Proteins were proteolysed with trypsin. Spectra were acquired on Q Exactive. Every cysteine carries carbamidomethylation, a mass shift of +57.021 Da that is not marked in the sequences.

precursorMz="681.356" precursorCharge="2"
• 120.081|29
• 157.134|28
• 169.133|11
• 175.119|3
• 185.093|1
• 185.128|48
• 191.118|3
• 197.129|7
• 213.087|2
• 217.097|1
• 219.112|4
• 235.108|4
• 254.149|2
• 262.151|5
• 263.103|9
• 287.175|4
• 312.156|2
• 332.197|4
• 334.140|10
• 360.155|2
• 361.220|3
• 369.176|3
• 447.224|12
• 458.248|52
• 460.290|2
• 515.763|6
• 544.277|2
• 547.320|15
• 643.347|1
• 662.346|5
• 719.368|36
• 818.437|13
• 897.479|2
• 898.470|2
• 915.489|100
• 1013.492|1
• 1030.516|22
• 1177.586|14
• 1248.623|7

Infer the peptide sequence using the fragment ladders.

A precursor at m/z 681.356 with charge 2+ means a neutral mass of 1360.697 Da.

From the C-terminus, the y series, with water plus one proton (19.018) as its origin:
y1 175.119: +156.101 = R
y2 262.151: +87.032 = S
y3 361.220: +99.069 = V
y4 460.290: +99.070 = V
y5 547.320: +87.030 = S
y6 662.346: +115.026 = D
y7 719.368: +57.022 = G
y8 818.437: +99.069 = V
y9 915.489: +97.052 = P
y10 1030.516: +115.027 = D
y11 1177.586: +147.070 = F
y12 1248.623: +71.037 = A
Difference between MH+ and the last y ion: 113.08 = L/I

Start at 1.007 (a proton) and follow the b series from the N-terminus:
b2 185.128: +184.121 = a gap, perhaps A + L/I
b3 332.197: +147.069 = F
b4 447.224: +115.027 = D
b5 544.277: +97.053 = P
b6 643.347: +99.070 = V

Sequence matched: IAFDPVGDSVVSR (theoretical mass 1360.699 Da). The steps do not tell L from I, so the letters chosen there are not shown by the ladders.

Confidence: high, 99%
Assignments: 175.12 (y1) | 262.15 (y2) | 361.22 (y3) | 460.29 (y4) | 547.32 (y5) | 662.35 (y6) | 719.37 (y7) | 818.44 (y8) | 915.49 (y9) | 458.25 (y9²⁺) | 1030.52 (y10) | 515.76 (y10²⁺) | 1177.59 (y11) | 1248.62 (y12) | 185.13 (b2) | 332.20 (b3) | 447.22 (b4) | 544.28 (b5) | 643.35 (b6) | 897.48 (y9-H2O) | 898.47 (y9-NH3) | 1013.49 (y10-NH3) | 157.13 (a2) | 169.13 (internal-PV-CO) | 185.09 (internal-DP-CO) | 191.12 (internal-AF-CO) | 197.13 (internal-PV) | 213.09 (internal-DP) | 219.11 (internal-AF) | 235.11 (internal-FD-CO) | 254.15 (internal-PVG) | 263.10 (internal-FD) | 312.16 (internal-DPV) | 334.14 (internal-AFD) | 360.16 (internal-FDP) | 369.18 (internal-DPVG) | 120.08 (immonium F)